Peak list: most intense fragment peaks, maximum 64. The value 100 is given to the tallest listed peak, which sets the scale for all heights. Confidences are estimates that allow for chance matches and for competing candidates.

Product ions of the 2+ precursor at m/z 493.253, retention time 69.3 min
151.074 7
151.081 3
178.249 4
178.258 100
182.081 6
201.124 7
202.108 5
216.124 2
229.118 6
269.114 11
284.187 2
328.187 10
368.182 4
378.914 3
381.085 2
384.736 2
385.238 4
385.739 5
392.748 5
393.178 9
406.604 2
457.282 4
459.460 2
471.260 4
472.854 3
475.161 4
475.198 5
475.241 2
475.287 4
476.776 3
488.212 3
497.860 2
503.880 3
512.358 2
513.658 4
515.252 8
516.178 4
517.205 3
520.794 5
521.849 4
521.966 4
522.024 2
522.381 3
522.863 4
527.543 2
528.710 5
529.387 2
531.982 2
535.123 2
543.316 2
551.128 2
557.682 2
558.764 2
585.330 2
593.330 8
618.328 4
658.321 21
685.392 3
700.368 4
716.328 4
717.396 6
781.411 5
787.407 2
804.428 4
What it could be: {"GVISNFVSY": "very strong"}
Elemental formula: C46H68N10O14; Theoretical neutral mass: 984.4916 Da; Cleavages seen: 5 of 8; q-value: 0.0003; Neutral mass: 984.491 Da
Assigned peaks:
- 182.081: y1
- 269.114: y2
- 368.182: y3
- 471.260: b5
- 515.252: y4
- 618.328: b6
- 700.368: b7-NH3
- 716.328: y6
- 717.396: b7
- 787.407: b8-NH3
- 804.428: b8
Likely also present: DIVPPASTW/2 at m/z 493.25, with b2 229.118, b3 328.187, y3 393.178, b6 593.330, y6 658.321, b8 781.411

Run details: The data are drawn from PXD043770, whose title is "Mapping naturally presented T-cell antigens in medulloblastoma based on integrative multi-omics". Species of origin: Homo sapiens. Experimental condition: material: brain tumor tissue; clinical group: medulloblastoma; extract: HLA class I immunoprecipitation (W6/32). The peptides were measured without protease digestion. Fragmentation was carried out by CID, with Orbitrap Fusion Lumos as the instrument.